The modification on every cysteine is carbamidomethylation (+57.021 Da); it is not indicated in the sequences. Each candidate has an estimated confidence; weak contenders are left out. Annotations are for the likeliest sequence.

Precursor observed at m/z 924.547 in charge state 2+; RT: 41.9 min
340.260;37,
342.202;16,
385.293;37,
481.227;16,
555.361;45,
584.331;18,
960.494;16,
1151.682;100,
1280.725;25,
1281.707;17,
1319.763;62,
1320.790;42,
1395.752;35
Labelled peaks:
m/z 555.361: y_5
m/z 1151.682: y_11
m/z 1280.725: y_12 +E
m/z 1395.752: y_13 +D
m/z 340.260: b_3 +LIL
m/z 342.202: int. LLD
Rank 1: LILLDEPLTGLDPIGIR (90%)
Modifications: none
Elemental formula: C85H146N20O25
Monoisotopic mass: 1847.0768 Da
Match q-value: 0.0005
From protein: ABC transporter, ATP-binding protein (MXAN_4750, Q1D361)
Location: 154-170
Organism: Myxococcus xanthus
Residues whose order the peaks leave open: P7-D12, P13-R17

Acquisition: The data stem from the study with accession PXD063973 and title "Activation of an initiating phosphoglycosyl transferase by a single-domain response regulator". Source organism: Myxococcus xanthus DK 1622. Sample conditions: strain: DK1622 background; material: cells. Protease for the digest: trypsin. Fragment spectra were generated by HCD and measured on Orbitrap Exploris 480.